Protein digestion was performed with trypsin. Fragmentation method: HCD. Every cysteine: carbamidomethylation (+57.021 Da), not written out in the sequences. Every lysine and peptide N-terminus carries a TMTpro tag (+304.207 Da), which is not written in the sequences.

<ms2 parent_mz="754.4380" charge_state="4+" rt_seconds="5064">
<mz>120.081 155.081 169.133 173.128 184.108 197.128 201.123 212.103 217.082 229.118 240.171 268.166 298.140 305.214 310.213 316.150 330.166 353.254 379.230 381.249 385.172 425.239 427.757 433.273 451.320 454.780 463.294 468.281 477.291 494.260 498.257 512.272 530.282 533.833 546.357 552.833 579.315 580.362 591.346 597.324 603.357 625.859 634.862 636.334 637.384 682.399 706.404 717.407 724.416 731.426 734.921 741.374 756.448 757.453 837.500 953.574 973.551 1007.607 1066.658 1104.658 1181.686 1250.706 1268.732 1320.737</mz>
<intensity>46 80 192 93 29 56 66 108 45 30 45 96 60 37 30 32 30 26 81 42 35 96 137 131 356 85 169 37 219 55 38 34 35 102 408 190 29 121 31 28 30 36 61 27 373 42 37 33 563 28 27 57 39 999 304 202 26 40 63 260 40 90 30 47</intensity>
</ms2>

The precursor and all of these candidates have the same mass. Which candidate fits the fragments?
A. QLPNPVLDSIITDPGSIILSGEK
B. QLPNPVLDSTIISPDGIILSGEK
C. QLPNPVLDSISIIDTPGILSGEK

Option: C; peptide: QLPNPVLDSISIIDTPGILSGEK. Looking at matched b and y ions, we get 12 for A, 12 for B and 17 for C.

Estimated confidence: 0.99
Fragment annotation: 155.081 int(PG) | 169.133 int(PV-CO) | 173.128 int(SI-CO) | 184.108 int(PN-CO) | 197.128 int(PV) | 201.123 int(SI) | 212.103 int(PN) | 217.082 int(DT) | 229.118 int(LD) | 268.166 int(PGI) | 298.140 int(LDS-H2O) | 305.214 intact tag | 310.213 int(PVL) | 316.150 int(LDS) | 330.166 int(IDT) | 381.249 int(PGIL) | 425.239 int(PVLD) | 433.273 b1 | 451.320 y1 | 468.281 int(PGILS) | 512.272 int(PVLDS) | 546.357 b2 | 552.833 y8²⁺ | 580.362 y2 | 603.357 y9²⁺ | 636.334 int(PNPVLD) | 637.384 y3 | 706.404 y4-H2O | 717.407 y11²⁺ | 724.416 y4 | 757.453 b4 | 837.500 y5 | 953.574 b6 | 1007.607 y7 | 1066.658 b7 | 1104.658 y8 | 1181.686 b8 | 1250.706 b9-H2O | 1320.737 y10